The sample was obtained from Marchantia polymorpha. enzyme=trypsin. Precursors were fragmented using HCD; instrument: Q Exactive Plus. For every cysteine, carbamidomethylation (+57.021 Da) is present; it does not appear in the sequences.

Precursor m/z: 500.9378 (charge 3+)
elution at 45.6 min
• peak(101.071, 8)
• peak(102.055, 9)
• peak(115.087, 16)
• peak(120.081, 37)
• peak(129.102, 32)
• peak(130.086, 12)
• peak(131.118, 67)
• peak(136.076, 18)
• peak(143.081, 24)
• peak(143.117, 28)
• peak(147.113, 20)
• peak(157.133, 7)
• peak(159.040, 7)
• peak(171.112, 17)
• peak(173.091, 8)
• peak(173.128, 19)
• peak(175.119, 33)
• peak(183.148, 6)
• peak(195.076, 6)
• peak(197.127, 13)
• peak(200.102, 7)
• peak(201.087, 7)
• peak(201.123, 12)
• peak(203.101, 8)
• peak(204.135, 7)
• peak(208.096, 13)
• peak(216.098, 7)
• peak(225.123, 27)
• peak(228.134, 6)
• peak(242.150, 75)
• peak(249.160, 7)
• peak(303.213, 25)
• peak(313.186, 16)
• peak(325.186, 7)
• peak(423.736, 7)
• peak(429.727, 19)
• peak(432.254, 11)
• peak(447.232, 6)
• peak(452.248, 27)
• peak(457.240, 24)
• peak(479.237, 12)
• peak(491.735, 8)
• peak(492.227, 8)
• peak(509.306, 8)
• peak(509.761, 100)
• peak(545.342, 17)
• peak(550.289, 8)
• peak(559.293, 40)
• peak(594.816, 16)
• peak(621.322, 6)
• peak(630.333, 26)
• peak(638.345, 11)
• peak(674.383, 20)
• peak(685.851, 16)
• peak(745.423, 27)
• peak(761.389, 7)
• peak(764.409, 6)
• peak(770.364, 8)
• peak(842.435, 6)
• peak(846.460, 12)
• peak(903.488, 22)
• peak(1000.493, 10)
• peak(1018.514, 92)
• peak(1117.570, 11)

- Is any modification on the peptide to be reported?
  Yes, the following: deamidation on N6.

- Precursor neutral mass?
  M = (m/z − 1.00728) × 3 = 1499.792 Da.

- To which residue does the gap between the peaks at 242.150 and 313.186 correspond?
  Observed 71.036, residue mass 71.037, matched to alanine (A).

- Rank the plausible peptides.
  LQAAVN[+0.9840]GTAELEKR
How sure: very high

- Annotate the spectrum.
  [(175.119, "y1"), (303.213, "y2"), (432.254, "y3"), (545.342, "y4"), (674.383, "y5"), (745.423, "y6"), (846.460, "y7"), (423.736, "y7++"), (903.488, "y8"), (452.248, "y8++"), (1018.514, "y9"), (509.761, "y9++"), (1117.570, "y10"), (559.293, "y10++"), (594.816, "y11++"), (630.333, "y12++"), (242.150, "b2"), (313.186, "b3"), (1000.493, "y9-H2O"), (550.289, "y10-H2O++"), (621.322, "y12-H2O++"), (685.851, "y13-NH3++"), (225.123, "b2-NH3"), (115.087, "AA-CO internal"), (143.081, "AA internal"), (143.117, "AV-CO internal"), (171.112, "AV internal"), (173.091, "TA internal"), (200.102, "QA internal"), (201.087, "AE internal"), (101.071, "immonium Q"), (102.055, "immonium E")]

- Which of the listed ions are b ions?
  b2 and b3.